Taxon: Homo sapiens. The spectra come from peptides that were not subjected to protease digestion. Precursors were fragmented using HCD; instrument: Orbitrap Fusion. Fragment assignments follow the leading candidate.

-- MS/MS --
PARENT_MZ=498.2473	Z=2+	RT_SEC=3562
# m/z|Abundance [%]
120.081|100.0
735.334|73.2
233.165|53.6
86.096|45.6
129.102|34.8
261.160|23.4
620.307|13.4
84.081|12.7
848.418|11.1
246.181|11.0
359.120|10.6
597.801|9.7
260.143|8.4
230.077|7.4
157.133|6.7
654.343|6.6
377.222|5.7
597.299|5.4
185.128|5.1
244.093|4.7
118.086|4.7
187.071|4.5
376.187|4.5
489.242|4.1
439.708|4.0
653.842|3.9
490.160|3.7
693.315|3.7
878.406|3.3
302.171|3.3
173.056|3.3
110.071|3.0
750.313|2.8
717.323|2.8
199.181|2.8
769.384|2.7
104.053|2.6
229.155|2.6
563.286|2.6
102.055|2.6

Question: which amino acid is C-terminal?
V, valine.

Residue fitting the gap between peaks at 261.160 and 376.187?
With a residue mass of 115.027, aspartate (D) matches the gap of 115.027.

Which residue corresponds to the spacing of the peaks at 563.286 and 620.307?
Subtraction gives 57.021, which matches the residue mass of glycine (G) (57.021).

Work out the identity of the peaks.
[(118.09, "y(1)"), (246.18, "y(2)"), (377.22, "y(3)"), (563.29, "y(5)"), (620.31, "y(6)"), (735.33, "y(7)"), (848.42, "y(8)"), (261.16, "b(2)"), (376.19, "b(3)"), (750.31, "b(7)"), (878.41, "b(8)"), (439.71, "b(8)^2"), (229.16, "y(2)-NH3"), (717.32, "y(7)-H2O"), (233.17, "a(2)"), (489.24, "precursor-H2O^2"), (173.06, "int DG"), (187.07, "int GE"), (230.08, "int DGG"), (244.09, "int GGE"), (260.14, "int MK"), (359.12, "int DGGE"), (84.08, "immonium K-NH3"), (86.10, "immonium L/I"), (102.06, "immonium E"), (104.05, "immonium M"), (120.08, "immonium F")]

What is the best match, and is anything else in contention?
FLDGGEMKV
Assignment confidence: almost certain, 99%

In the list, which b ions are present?
b2, b3, b7 and b8.

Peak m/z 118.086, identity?
Ion y(1) is the peak at m/z 118.086: the last residue (V), charge 1+.

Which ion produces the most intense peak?
m/z 120.081 is labelled immonium F, which refers to the immonium ion of phenylalanine.

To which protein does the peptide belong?
Dual specificity tyrosine-phosphorylation-regulated kinase 3 (DYRK3, O43781), residues 77 to 85.